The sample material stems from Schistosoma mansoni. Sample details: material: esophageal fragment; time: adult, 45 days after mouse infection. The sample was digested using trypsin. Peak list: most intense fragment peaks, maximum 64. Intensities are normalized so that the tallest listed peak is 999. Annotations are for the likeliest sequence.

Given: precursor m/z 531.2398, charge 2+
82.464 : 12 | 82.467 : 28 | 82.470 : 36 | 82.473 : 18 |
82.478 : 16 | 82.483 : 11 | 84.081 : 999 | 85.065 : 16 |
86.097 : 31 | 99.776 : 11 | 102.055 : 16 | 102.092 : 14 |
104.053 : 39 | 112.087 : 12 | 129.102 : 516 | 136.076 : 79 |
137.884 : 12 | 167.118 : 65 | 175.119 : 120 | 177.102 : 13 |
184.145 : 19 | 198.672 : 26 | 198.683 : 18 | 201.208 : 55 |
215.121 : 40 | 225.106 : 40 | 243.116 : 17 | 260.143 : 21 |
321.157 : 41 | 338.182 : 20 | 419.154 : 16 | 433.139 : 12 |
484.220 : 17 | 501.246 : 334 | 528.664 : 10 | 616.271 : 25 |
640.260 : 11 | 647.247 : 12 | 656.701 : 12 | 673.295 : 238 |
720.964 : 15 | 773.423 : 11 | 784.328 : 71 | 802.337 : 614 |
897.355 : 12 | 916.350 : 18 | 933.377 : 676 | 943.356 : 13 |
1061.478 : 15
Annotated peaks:
84.081,K-NH3 immonium
102.055,E immonium
104.053,M immonium
112.087,R-NH3 immonium
136.076,Y immonium
175.119,y1
243.116,b2-NH3
260.143,b2
321.157,y2-NH3
338.182,y2
433.139,MEGD internal
484.220,y3-NH3
501.246,y3
616.271,y4
673.295,y5
784.328,y6-H2O
802.337,y6
916.350,y7-NH3
933.377,y7
1061.478,precursor
Plausible peptides:
1. KMEGDYYR [almost certain, 99%]
Mods: none | Chemical formula: C46H68N12O15S | Theoretical neutral mass: 1060.4648 Da | Bonds covered: 7 of 7 | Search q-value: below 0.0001 | Protein match: 14-3-3 protein, putative (G4LWW0) | Protein positions: 130-137 | Species: Schistosoma mansoni | Neutral mass: 1060.465 Da